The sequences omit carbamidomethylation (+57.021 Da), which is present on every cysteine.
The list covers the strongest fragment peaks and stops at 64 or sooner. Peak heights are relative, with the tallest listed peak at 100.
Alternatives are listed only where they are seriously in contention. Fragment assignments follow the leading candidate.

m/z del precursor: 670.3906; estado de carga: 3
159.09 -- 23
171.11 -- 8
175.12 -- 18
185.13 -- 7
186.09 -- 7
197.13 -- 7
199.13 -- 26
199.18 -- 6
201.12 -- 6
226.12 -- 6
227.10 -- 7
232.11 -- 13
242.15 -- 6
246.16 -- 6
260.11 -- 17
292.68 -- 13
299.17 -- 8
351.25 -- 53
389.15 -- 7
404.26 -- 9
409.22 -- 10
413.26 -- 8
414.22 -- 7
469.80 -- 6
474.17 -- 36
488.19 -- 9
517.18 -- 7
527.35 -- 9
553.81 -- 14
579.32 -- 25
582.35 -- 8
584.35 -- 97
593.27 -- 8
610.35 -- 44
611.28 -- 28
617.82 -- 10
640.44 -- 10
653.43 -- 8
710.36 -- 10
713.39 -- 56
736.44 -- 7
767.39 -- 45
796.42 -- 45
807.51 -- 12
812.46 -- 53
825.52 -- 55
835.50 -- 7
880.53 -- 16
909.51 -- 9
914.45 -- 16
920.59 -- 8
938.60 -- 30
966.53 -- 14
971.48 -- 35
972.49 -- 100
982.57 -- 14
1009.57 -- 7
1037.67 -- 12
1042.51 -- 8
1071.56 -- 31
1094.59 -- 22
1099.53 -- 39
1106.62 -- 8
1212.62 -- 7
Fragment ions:
| m/z | ion |
|---|---|
| 175.12 | y1 |
| 246.16 | y2 |
| 584.35 | y5 |
| 292.68 | y5^2 |
| 713.39 | y6 |
| 812.46 | y7 |
| 972.49 | y8 |
| 1071.56 | y9 |
| 186.09 | b2 |
| 299.17 | b3 |
| 653.43 | b6 |
| 825.52 | b8 |
| 413.26 | b8^2 |
| 938.60 | b9 |
| 469.80 | b9^2 |
| 1037.67 | b10 |
| 807.51 | b8-H2O |
| 404.26 | b8-H2O^2 |
| 920.59 | b9-H2O |
| 909.51 | b17-NH3^2 |
| 185.13 | int. AL |
| 226.12 | int. PQ |
| 227.10 | int. EP |
| 232.11 | int. VC-CO |
| 260.11 | int. VC |
| 389.15 | int. CVE |
Possible sequences:
  NALKLLTAIVCVEPQLAR	very high
Modified residues: only the fixed ones
Elemental formula: C89H157N25O25S
Monoisotopic mass: 2008.1503 Da
Precursor mass error: -0.2 ppm
Share of listed intensity explained: 48%
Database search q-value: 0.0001
Protein's organism: Drosophila melanogaster
Neutral mass: 2008.150 Da
Residues whose order the peaks leave open: N1-A2, K4-L6, T7-A8, P14-L16
Likely also present: RAWPVWLGAGFGMGIAYR [z=3] - y3 409.22, b3 414.22, y5 579.32, b5 610.35, y6 710.36, y7 767.39, b6 796.42, y8 914.45, b8 966.53, y9 971.48, y10 1042.51, b10 1094.59, y11 1099.53, y12 1212.62

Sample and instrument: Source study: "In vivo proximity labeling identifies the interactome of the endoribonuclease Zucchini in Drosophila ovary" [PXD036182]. Biological source: Drosophila melanogaster. Sample details: material: ovary; genotype: transgenic Zucchini-TurboID; treatment: bait: Zucchini-TurboID; extract: streptavidin-enriched biotinylated peptides. For digestion, trypsin was used. Mass spectrometer Orbitrap Eclipse, fragmentation HCD.